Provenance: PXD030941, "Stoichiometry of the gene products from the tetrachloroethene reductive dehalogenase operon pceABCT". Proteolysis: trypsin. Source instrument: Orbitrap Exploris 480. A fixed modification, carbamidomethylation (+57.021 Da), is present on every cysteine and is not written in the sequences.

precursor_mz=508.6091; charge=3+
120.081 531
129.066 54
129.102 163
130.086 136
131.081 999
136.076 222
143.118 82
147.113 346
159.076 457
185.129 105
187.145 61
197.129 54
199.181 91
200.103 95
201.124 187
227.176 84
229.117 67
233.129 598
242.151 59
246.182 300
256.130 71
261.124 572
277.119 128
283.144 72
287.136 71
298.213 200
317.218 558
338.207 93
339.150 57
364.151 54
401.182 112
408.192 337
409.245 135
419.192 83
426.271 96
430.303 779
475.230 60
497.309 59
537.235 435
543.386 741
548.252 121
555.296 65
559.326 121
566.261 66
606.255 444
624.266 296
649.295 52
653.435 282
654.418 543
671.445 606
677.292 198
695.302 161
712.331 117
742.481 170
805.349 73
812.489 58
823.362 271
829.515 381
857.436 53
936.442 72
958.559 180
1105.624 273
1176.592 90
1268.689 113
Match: SAPYFESAQIIAVK 99%
Matched intensity: 82%; Cleavages seen: 12 of 13; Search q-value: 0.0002; Observed mass: 1522.805 Da; Termini: one end was not made by the enzyme
Labelled peaks: 147.113 y1, 246.182 y2, 317.218 y3, 430.303 y4, 543.386 y5, 671.445 y6, 742.481 y7, 829.515 y8, 958.559 y9, 1105.624 y10, 1268.689 y11, 159.076 b2, 256.130 b3, 419.192 b4, 566.261 b5, 695.302 b6, 129.102 y1-H2O, 130.086 y1-NH3, 654.418 y6-NH3, 812.489 y8-NH3, 401.182 b4-H2O, 548.252 b5-H2O, 677.292 b6-H2O, 131.081 a2, 185.129 internal IA, 199.181 internal II-CO, 200.103 internal AQ, 227.176 internal II, 233.129 internal PY-CO, 242.151 internal QI, 261.124 internal PY, 277.119 internal FE, 287.136 internal SAQ, 298.213 internal IIA, 364.151 internal FES, 408.192 internal PYF, 426.271 internal AQII, 537.235 internal PYFE, 624.266 internal PYFES, 120.081 Imm-F, 136.076 Imm-Y